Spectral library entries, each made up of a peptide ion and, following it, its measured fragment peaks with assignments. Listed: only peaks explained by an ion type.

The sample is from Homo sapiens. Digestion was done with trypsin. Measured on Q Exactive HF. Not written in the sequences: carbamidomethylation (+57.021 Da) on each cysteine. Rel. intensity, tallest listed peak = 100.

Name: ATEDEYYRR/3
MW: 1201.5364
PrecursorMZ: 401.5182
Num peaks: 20
112.087 14 immonium R-NH3
136.076 63 immonium Y
145.097 59 a2
155.082 12 b2-H2O
173.092 16 b2
175.119 100 y1
217.081 8 internal ED-CO
227.066 14 internal ED-H2O
245.076 13 internal ED
247.645 8 y3^2
329.177 55 y4^2
384.694 16 y5-H2O^2
393.698 96 y5^2
451.212 69 y6^2
477.257 52 y3-NH3
506.731 52 y7-H2O^2
515.732 69 y7^2
566.256 79 y8^2
640.319 32 y4-NH3
884.390 14 y6-NH3
P(correct): 99%

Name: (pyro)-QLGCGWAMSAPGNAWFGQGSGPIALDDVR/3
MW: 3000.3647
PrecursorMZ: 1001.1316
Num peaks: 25
159.092 31 immonium W
175.120 13 y1
225.124 10 b2
269.125 33 internal PGN
274.188 100 y2
340.163 18 internal APGN
389.215 14 y3
414.183 12 a4
442.177 35 b4
499.198 51 b5
526.243 17 internal PGNAW
617.326 15 y5
657.281 58 a6
685.276 83 b6
688.364 53 y6
756.316 92 b7
898.502 14 y8
955.522 36 y9
978.990 13 y19^2
1042.559 11 y10
1099.573 61 y11
1284.656 58 y13
1431.724 41 y14
1600.790 12 y15-NH3
1617.810 17 y15
P(correct): 99%

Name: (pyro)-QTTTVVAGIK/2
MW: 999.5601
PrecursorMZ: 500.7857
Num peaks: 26
129.102 51 y1-H2O
130.086 31 y1-NH3
143.118 20 internal VA-CO
147.113 51 y1
171.113 6 internal VA
173.128 10 internal TV-CO
185.092 28 a2
195.076 14 b2-H2O
199.144 6 internal VV
201.124 12 internal TV
213.087 7 b2
228.134 22 internal VAG
242.150 7 internal AGI
260.197 12 y2
296.124 10 b3-H2O
317.218 31 y3
327.203 11 internal VVAG
341.219 9 internal VAGI
388.255 63 y4
397.172 60 b4-H2O
415.183 9 b4
487.324 100 y5
496.241 17 b5-H2O
514.251 7 b5
586.392 55 y6
687.440 27 y7
P(correct): 99%

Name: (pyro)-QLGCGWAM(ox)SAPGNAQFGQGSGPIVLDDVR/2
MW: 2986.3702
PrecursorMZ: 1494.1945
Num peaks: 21
175.119 17 y1
274.188 82 y2
282.147 9 b3
389.215 15 y3
442.175 17 b4
468.222 10 internal PGNAQ
499.198 73 b5
504.245 11 y4
617.327 51 y5
657.284 54 a6
685.277 100 b6
716.394 44 y6
756.314 85 b7
903.354 10 b8
926.536 12 y8
983.551 47 y9
1070.584 11 y10
1127.606 41 y11
1312.688 29 y13
1459.753 30 y14
1926.977 63 y19
P(correct): 99%